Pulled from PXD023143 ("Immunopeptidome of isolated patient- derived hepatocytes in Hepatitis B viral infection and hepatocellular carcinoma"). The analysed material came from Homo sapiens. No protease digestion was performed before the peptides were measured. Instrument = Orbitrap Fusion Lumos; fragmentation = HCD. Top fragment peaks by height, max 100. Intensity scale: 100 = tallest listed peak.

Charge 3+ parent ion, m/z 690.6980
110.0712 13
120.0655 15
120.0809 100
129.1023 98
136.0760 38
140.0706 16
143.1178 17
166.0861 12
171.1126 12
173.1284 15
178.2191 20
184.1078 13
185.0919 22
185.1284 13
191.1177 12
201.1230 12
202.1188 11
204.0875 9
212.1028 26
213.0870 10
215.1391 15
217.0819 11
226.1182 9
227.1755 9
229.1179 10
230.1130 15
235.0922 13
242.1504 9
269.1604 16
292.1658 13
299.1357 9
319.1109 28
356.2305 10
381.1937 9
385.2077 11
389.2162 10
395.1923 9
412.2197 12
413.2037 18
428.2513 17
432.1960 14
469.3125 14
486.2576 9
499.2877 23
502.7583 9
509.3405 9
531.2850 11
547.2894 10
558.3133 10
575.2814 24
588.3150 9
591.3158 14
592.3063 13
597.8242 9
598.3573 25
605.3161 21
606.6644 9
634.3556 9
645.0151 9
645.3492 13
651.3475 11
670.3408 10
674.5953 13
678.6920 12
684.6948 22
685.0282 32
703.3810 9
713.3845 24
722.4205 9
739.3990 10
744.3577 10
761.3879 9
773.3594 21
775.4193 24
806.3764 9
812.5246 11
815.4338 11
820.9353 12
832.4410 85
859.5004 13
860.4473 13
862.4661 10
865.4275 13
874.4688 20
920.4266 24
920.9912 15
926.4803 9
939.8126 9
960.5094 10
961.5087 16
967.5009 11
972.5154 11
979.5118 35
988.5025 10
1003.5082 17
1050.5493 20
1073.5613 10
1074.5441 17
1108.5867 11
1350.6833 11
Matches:
1. QTSLYKGLEAFGGLKLEDT (almost certain)
Theoretical neutral mass: 2069.0681 Da; Mass error: +2.0 ppm; Bonds covered: 10 of 18; From protein: Hydroxymethylglutaryl-CoA synthase, mitochondrial (HMGCS2, P54868); Position in protein: 328-346; Species: Homo sapiens; Order taken from the database: Q1-T2, S3-L4, K6-E9, G13-L14, K15-E17
Explained peaks: y1+ at 120.0655, Imm-F at 120.0809, Imm-Y at 136.0760, internal GL-CO at 143.1178, internal GL at 171.1126, internal SL-CO at 173.1284, internal SL at 201.1230, a2+ at 202.1188, b2-H2O+ at 212.1028, b2-NH3+ at 213.0870, y2-H2O+ at 217.0819, b2+ at 230.1130, y2+ at 235.0922, internal YK at 292.1658, b3-H2O+ at 299.1357, internal GGLK at 356.2305, b7-NH3++ at 381.1937, b4-H2O+ at 412.2197, b4-NH3+ at 413.2037, internal KGLE at 428.2513, internal KLED at 486.2576, b5-H2O+ at 575.2814, y5+ at 605.3161, parent-H2O+++ at 684.6948, parent-NH3+++ at 685.0282, b6-H2O+ at 703.3810, y14++ at 739.3990, b7-NH3+ at 761.3879, y7+ at 775.4193, y15++ at 820.9353, y8+ at 832.4410, b8-NH3+ at 874.4688, y17++ at 920.9912, y9-H2O+ at 961.5087, b18-NH3++ at 967.5009, y9+ at 979.5118, b9-NH3+ at 1003.5082, y10+ at 1050.5493, b10-H2O+ at 1073.5613, b10-NH3+ at 1074.5441